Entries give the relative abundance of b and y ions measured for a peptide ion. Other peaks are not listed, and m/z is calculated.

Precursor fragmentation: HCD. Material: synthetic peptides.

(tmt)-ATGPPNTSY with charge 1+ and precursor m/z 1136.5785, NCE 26
301.207,0.150(b1) 402.255,0.390(b2) 459.276,0.380(b3) 556.329,0.220(b4) 581.257,0.040(y5) 653.382,0.020(b5) 678.309,1.000(y6) 735.331,0.250(y7)
767.425,0.330(b6) 836.378,0.350(y8) 868.473,0.470(b7) 955.505,0.540(b8)

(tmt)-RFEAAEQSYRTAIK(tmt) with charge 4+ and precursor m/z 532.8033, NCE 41
193.639,0.170(b1^2+) 245.184,0.010(y2^2+) 267.173,0.020(b2^2+) 331.695,0.410(b3^2+) 367.213,0.110(b4^2+) 376.276,1.000(y1) 386.271,0.070(b1) 402.732,0.180(b5^2+)
409.276,0.020(y5^2+) 467.253,0.520(b6^2+) 489.360,0.500(y2) 489.923,0.100(b10^3+) 490.808,0.080(y6^2+) 523.605,0.050(b11^3+) 531.282,0.510(b7^2+) 534.324,0.270(y7^2+)
547.284,0.060(b12^3+) 560.397,0.340(y3) 574.799,0.360(b8^2+) 584.979,0.060(b13^3+) 598.353,0.450(y8^2+) 656.330,0.100(b9^2+) 661.445,0.380(y4) 662.875,0.280(y9^2+)
698.393,0.260(y10^2+) 733.419,0.100(b4) 733.912,0.200(y11^2+) 784.905,0.060(b11^2+) 798.433,0.120(y12^2+) 804.457,0.070(b5) 820.423,0.100(b12^2+) 871.967,0.060(y13^2+)
876.965,0.080(b13^2+) 933.499,0.130(b6) 1061.558,0.040(b7) 1148.590,0.050(b8)

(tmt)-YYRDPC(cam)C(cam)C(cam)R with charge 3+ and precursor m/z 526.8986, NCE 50
175.119,1.000(y1) 335.150,0.150(y2) 393.234,0.620(b1) 414.216,0.190(b4^2+) 495.180,0.190(y3) 556.297,0.190(b2) 655.211,0.170(y4) 752.264,0.530(y5)

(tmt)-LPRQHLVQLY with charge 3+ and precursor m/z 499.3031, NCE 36
182.081,0.290(y1) 295.165,0.070(y2) 298.708,0.020(b3^2+) 343.254,0.090(b1) 362.737,0.030(b4^2+) 431.266,0.800(b5^2+) 487.809,0.970(b6^2+) 537.343,0.970(b7^2+)
596.408,0.010(b3) 601.372,1.000(b8^2+) 657.914,0.020(b9^2+) 724.467,0.020(b4) 861.526,0.070(b5) 974.610,0.030(b6) 1073.678,0.050(b7) 1201.737,0.010(b8)

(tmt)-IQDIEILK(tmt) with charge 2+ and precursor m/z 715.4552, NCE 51
343.254,0.520(b1) 376.276,0.320(y1) 471.313,0.230(b2) 489.360,0.140(y2) 586.340,1.000(b3) 602.444,0.040(y3) 699.424,0.120(b4) 731.486,0.010(y4)
828.466,0.120(b5)

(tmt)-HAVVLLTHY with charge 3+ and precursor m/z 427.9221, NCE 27
182.081,0.030(y1) 184.118,0.070(b1^2+) 219.637,0.200(b2^2+) 269.171,0.320(b3^2+) 318.705,0.190(b4^2+) 319.140,0.460(y2) 323.682,0.030(y5^2+) 367.229,0.400(b1)
373.216,0.020(y6^2+) 375.247,0.110(b5^2+) 420.188,0.310(y3) 431.789,0.020(b6^2+) 438.266,1.000(b2) 482.313,0.030(b7^2+) 533.272,0.380(y4) 537.335,0.800(b3)
636.403,0.380(b4) 646.356,0.520(y5) 745.424,0.410(y6) 749.487,0.080(b5) 844.493,0.020(y7) 862.571,0.020(b6)

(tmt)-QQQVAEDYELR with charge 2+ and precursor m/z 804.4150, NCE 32
175.119,0.430(y1) 288.203,0.790(y2) 358.229,0.450(b1) 417.246,0.030(y3) 486.287,0.250(b2) 580.309,1.000(y4) 614.346,0.380(b3) 695.336,0.210(y5)
713.414,0.360(b4) 784.451,0.210(b5) 824.378,0.060(y6) 895.416,0.220(y7) 913.494,0.230(b6) 994.484,0.180(y8) 1028.521,0.910(b7) 1122.543,0.150(y9)
1191.584,0.120(b8) 1250.601,0.270(y10) 1320.627,0.410(b9) 1433.711,0.140(b10)

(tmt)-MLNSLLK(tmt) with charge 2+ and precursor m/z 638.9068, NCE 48
361.211,1.000(b1) 376.276,0.590(y1) 474.295,0.340(b2) 489.360,0.310(y2) 588.338,0.390(b3) 602.444,0.090(y3) 675.370,0.380(b4) 689.476,0.100(y4)
788.454,0.120(b5) 803.519,0.070(y5) 901.538,0.030(b6) 916.603,0.040(y6)